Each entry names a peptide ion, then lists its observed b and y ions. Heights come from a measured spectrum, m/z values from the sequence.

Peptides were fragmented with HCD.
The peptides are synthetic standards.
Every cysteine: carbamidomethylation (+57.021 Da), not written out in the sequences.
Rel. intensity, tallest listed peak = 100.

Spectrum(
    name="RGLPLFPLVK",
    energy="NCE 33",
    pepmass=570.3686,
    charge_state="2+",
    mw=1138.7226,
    productMz=np.array([147.113, 246.181, 327.214, 342.713, 359.265, 391.240, 447.782, 456.318, 537.351, 603.386, 684.419, 781.472, 813.523, 894.556, 993.624]),
    height=np.array([30, 27, 3, 12, 2, 15, 1, 20, 26, 3, 100, 2, 3, 52, 23]),
    annotation=["y1", "y2", "b3", "b6++", "y3", "b7++", "b8++", "y4", "b5", "y5", "b6", "b7", "y7", "b8", "b9"]
)

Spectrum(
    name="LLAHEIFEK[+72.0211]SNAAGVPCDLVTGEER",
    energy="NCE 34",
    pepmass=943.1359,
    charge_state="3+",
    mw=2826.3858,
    productMz=np.array([175.119, 227.175, 304.162, 435.271, 490.226, 564.314, 577.316, 591.273, 677.398, 690.342, 713.372, 803.426, 824.466, 918.453, 953.509, 1153.625, 1240.657, 1331.626, 1553.796]),
    height=np.array([100, 7, 23, 17, 20, 47, 12, 60, 54, 29, 65, 50, 34, 31, 40, 39, 14, 14, 17]),
    annotation=["y1", "b2", "y2", "b4", "y4", "b5", "b9++", "y5", "b6", "y6", "b12++", "y7", "b7", "y8", "b8", "b9", "b10", "y12", "b14"]
)

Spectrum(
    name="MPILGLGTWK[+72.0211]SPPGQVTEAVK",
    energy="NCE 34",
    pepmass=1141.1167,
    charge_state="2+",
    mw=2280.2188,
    productMz=np.array([147.113, 229.101, 246.181, 317.218, 342.185, 512.290, 547.309, 646.377, 928.510, 1025.563, 1112.595, 1312.711, 1656.859]),
    height=np.array([18, 14, 7, 9, 37, 11, 15, 8, 16, 100, 33, 15, 9]),
    annotation=["y1", "b2", "y2", "y3", "b3", "b5", "y5", "y6", "y9", "y10", "y11", "y12", "y15"]
)

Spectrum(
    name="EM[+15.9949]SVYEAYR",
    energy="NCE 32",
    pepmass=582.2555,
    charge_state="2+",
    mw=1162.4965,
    productMz=np.array([175.119, 277.085, 338.182, 364.117, 409.219, 444.217, 538.262, 626.249, 701.325, 800.394, 826.329, 887.426]),
    height=np.array([22, 12, 9, 3, 25, 3, 31, 1, 100, 14, 1, 49]),
    annotation=["y1", "b2", "y2", "b3", "y3", "y7++", "y4", "b5", "y5", "y6", "b7", "y7"]
)

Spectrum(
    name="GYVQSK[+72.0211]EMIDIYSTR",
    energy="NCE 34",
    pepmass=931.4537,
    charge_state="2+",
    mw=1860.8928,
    productMz=np.array([175.119, 221.092, 276.167, 320.160, 363.199, 526.262, 612.284, 639.346, 754.373, 867.457, 998.498, 1127.540, 1327.656, 1414.688, 1542.747]),
    height=np.array([100, 28, 4, 13, 12, 22, 3, 32, 31, 21, 28, 38, 21, 38, 10]),
    annotation=["y1", "b2", "y2", "b3", "y3", "y4", "b10++", "y5", "y6", "y7", "y8", "y9", "y10", "y11", "y12"]
)

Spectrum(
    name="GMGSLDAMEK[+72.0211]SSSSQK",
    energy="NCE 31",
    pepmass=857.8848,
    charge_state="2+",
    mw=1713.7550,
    productMz=np.array([147.113, 189.069, 246.091, 275.171, 333.123, 362.203, 449.235, 536.267, 561.234, 623.299, 632.271, 635.285, 677.287, 763.311, 823.416, 892.354, 952.458, 1083.499, 1092.470, 1154.536, 1179.502, 1269.563, 1382.647, 1526.700]),
    height=np.array([28, 30, 11, 6, 11, 26, 23, 35, 12, 84, 21, 4, 12, 4, 35, 6, 55, 100, 27, 34, 3, 39, 10, 9]),
    annotation=["y1", "b2", "b3", "y2", "b4", "y3", "y4", "y5", "b6", "y6", "b7", "y11++", "b13++", "b8", "y7", "b9", "y8", "y9", "b10", "y10", "b11", "y11", "y12", "y14"]
)